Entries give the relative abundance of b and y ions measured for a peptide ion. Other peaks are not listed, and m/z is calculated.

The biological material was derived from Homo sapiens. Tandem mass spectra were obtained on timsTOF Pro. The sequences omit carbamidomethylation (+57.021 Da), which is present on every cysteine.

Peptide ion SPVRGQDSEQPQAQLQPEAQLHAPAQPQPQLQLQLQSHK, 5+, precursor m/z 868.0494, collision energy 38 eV
371.204	36	y3
440.262	41	b4
478.725	82	b9++
499.262	38	y4
542.755	59	b10++
547.819	60	y9++
591.281	68	b11++
612.346	41	y5
625.342	47	b6
655.310	44	b12++
660.375	100	y11++
690.829	53	b13++
740.369	47	b7
740.405	48	y6
754.858	66	b14++
772.931	47	y13++
811.400	27	b15++
827.401	52	b8
836.960	40	y14++
853.489	21	y7
872.479	5	y15++
875.429	62	b16++
921.005	40	y16++
956.443	35	b9
981.548	30	y8
1025.053	20	y18++
1084.502	65	b10
1094.632	32	y9
1145.624	53	y20++
1181.143	32	y21++
1294.191	39	y23++
1319.743	11	y11

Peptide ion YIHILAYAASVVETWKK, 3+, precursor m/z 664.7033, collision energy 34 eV
395.727	47	y6++
414.214	100	b3
445.261	54	y7++
461.287	6	y3
488.777	48	y8++
527.298	34	b4
552.298	31	b10++
562.335	66	y4
640.382	48	b5
691.377	60	y5
711.419	69	b6
766.411	38	b14++
790.446	74	y6
858.478	46	y15++
874.482	48	b7
889.514	28	y7
945.519	20	b8
976.546	29	y8
1016.556	30	b9
1047.583	42	y9
1103.588	28	b10
1118.620	20	y10
1352.721	11	y12

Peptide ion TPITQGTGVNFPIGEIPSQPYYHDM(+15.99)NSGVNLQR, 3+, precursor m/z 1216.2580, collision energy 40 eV
312.192	81	b3
413.239	62	b4
541.298	75	b5
598.320	88	b6
643.799	60	y11++
686.394	67	y6
699.367	90	b7
773.426	53	y7
855.389	100	y14++
855.457	89	b9
1011.460	89	y17++
1068.002	92	y18++
1116.568	85	b11
1217.576	26	y21++
1512.769	52	b15
1668.291	76	y30++

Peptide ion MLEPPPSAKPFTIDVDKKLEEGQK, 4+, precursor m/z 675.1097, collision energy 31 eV
245.132	69	b2
332.193	49	y3
374.174	91	b3
461.235	73	y4
480.280	95	y8++
568.280	36	b5
587.327	80	y10++
590.278	38	y5
703.362	37	y6
705.378	69	b13++
812.426	60	b15++
823.402	19	b8
831.457	63	y7
873.967	69	y15++
938.015	9	y16++
959.552	20	y8
1054.577	18	b19++
1065.576	100	y19++
1114.102	78	y20++
1288.674	33	y11

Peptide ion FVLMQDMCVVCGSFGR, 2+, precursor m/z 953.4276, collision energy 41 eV
247.144	100	b2
360.228	65	b3
491.269	53	b4
523.262	68	y5
619.327	32	b5
683.293	95	y6
734.354	41	b6
782.361	49	y7
881.430	44	y8
1025.425	56	b8
1041.460	63	y9
1124.494	51	b9
1172.501	43	y10
1287.528	39	y11

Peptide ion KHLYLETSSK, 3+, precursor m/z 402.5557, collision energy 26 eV
321.177	52	y3
392.721	44	b6++
414.211	42	y7++
422.225	100	y4
539.282	34	y9++
542.309	53	b4
784.435	54	b6

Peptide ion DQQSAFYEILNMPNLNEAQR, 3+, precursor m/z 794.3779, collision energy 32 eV
244.093	77	b2
372.151	53	b3
374.215	63	y3
471.244	100	y8++
503.257	86	y4
530.221	56	b5
536.764	94	y9++
593.785	95	y10++
617.300	43	y5
677.289	57	b6
706.869	76	y12++
730.384	36	y6
840.352	56	b7
844.427	35	y7
852.922	100	y14++
926.457	32	y15++
941.480	94	y8
969.395	96	b8
1069.520	54	y18++
1072.520	45	y9
1082.479	45	b9
1133.550	23	y19++
1186.563	59	y10

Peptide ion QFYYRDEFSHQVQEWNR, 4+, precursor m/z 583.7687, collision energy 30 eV
238.124	41	y3++
289.162	46	y2
366.675	69	y5++
416.209	47	y6++
437.198	29	b6++
439.198	16	b3
475.241	57	y3
548.768	51	y8++
575.254	64	b8++
604.284	100	y4
665.818	74	y10++
687.299	23	b10++
732.342	90	y5
751.328	51	b11++
787.853	76	y12++
831.411	78	y6
947.435	32	y14++
959.469	44	y7
1079.474	44	b16++

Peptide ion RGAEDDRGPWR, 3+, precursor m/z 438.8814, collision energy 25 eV
285.167	41	b3
336.190	74	y5++
361.198	45	y2
393.704	89	y6++
400.686	56	b7++
414.210	45	b4
429.197	81	b8++
451.217	47	y7++
458.251	43	y3
515.273	91	y4
529.237	100	b5
579.768	48	y10++
644.263	12	b6
671.374	67	y5
1101.507	12	y9

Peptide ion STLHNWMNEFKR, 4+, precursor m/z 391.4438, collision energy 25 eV
290.166	92	y4++
303.214	100	y2
450.282	68	y3
579.325	31	y4
693.368	69	y5
824.408	100	y6

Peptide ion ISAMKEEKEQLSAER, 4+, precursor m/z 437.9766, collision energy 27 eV
272.160	37	b3
304.162	26	y2
375.199	30	y3
459.242	36	b8++
462.231	100	y4
480.759	44	y8++
545.280	29	y9++
575.315	30	y5
644.334	17	b11++
703.373	23	y6
739.369	20	y12++
832.416	18	y7
960.511	28	y8

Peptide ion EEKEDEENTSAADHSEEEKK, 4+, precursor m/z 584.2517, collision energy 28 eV
275.208	42	y2
375.187	100	y6++
443.717	77	y7++
501.230	74	y8++
516.230	33	b4
533.293	46	y4
536.749	49	y9++
572.267	70	y10++
615.784	79	y11++
631.257	52	b5
662.336	52	y5
666.307	77	y12++
723.329	72	y13++
749.368	61	y6
760.300	26	b6
886.427	27	y7
889.342	50	b7
1003.385	50	b8
1072.491	39	y9
1104.433	6	b9